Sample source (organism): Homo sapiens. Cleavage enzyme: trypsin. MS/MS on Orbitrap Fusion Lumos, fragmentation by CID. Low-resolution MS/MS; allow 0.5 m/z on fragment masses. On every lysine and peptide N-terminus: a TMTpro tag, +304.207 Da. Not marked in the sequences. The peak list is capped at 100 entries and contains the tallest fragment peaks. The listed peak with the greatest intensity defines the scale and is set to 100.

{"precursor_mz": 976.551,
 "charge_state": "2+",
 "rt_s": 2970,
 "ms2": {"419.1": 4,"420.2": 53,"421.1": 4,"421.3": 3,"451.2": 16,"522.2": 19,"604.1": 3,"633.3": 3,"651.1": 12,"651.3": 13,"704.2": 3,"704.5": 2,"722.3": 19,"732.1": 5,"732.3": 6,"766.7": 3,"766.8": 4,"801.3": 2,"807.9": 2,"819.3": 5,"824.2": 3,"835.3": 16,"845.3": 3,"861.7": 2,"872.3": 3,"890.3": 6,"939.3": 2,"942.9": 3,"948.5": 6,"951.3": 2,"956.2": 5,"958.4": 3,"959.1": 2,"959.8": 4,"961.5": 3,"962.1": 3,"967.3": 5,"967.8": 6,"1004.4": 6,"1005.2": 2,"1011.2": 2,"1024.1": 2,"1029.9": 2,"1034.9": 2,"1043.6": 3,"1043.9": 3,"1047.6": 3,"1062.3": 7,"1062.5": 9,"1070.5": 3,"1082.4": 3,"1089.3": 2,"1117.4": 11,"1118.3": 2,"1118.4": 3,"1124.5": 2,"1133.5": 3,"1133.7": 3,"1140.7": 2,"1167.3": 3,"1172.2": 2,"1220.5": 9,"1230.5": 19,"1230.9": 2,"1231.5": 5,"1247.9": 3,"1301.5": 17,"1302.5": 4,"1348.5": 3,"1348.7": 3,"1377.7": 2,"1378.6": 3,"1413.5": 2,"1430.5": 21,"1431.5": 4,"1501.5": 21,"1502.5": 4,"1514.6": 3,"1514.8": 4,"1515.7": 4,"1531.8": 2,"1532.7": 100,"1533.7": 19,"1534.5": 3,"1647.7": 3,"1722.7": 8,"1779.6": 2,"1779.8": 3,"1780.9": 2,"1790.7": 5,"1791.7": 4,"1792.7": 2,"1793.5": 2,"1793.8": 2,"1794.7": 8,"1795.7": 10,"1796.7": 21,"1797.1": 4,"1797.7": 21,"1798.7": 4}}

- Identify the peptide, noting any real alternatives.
  DPSQSANLLAEAK
Certainty: 99%

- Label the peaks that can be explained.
  420.2 b1 | 421.1 b1 isotope | 451.2 y1 | 522.2 y2 | 604.1 b3 | 633.3 y3-H2O | 651.3 y3 | 722.3 y4 | 732.3 b4 | 801.3 b5-H2O | 819.3 b5 | 835.3 y5 | 872.3 b6-H2O | 890.3 b6 | 948.5 y6 | 1004.4 b7 | 1062.5 y7 | 1117.4 b8 | 1118.3 b8 isotope | 1133.5 y8 | 1220.5 y9 | 1230.5 b9 | 1301.5 b10 | 1302.5 b10 isotope | 1348.5 y10 | 1413.5 b11-NH3 | 1430.5 b11 | 1431.5 b11 isotope | 1501.5 b12 | 1502.5 b12 isotope | 1514.8 y12-H2O | 1532.7 y12 | 1533.7 y12 isotope

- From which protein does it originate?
  Immunoglobulin G-binding protein A (spa, P38507, Staphylococcus aureus), residues 190 to 202.

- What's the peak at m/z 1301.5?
  m/z 1301.5 is assigned as b10, that is, the first 10 residues (DPSQSANLLA), charge 1+.

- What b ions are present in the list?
  b1, b3, b4, b5, b6, b7, b8, b9, b10, b11 and b12.